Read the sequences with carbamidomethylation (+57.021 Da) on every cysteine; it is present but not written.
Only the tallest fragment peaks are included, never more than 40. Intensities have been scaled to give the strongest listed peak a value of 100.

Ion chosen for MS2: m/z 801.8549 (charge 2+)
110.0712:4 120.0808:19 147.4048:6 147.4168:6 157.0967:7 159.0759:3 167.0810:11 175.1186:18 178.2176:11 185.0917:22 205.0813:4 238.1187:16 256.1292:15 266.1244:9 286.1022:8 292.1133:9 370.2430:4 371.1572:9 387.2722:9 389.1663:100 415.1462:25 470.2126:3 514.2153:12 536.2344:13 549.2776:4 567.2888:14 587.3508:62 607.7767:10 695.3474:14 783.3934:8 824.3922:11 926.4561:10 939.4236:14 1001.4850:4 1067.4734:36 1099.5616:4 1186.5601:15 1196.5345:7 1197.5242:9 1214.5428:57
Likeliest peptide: HQSTLQEDQFPSAD
Probability correct: 0.99
PTMs: none; Elemental formula: C67H99N19O27; Monoisotopic mass: 1601.6958 Da; Precursor error: -0.3 ppm; Bonds covered: 9 of 13; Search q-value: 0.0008; Termini: one end was not made by the enzyme
Peak annotations: y2 at 205.0813 | y3 at 292.1133 | y4 at 389.1663 | y5 at 536.2344 | b2 at 266.1244 | b5 at 567.2888 | b6 at 695.3474 | b7 at 824.3922 | b8 at 939.4236 | b8²⁺ at 470.2126 | b9 at 1067.4734 | b10 at 1214.5428 | b10²⁺ at 607.7767 | y4-H2O at 371.1572 | b5-H2O at 549.2776 | b10-H2O at 1196.5345 | b10-NH3 at 1197.5242 | a10 at 1186.5601 | internal PS-CO at 157.0967 | internal SA at 159.0759 | internal PS-H2O at 167.0810 | internal PS at 185.0917 | internal PSA-H2O at 238.1187 | internal PSA at 256.1292 | Imm-H at 110.0712 | Imm-F at 120.0808

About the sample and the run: Conditions of this sample: run type: standard; material: synthetic tryptic peptide pool. For these measurements the instrument was Orbitrap Fusion ETD and fragmentation was done by HCD. These are synthetic peptides, not a digest.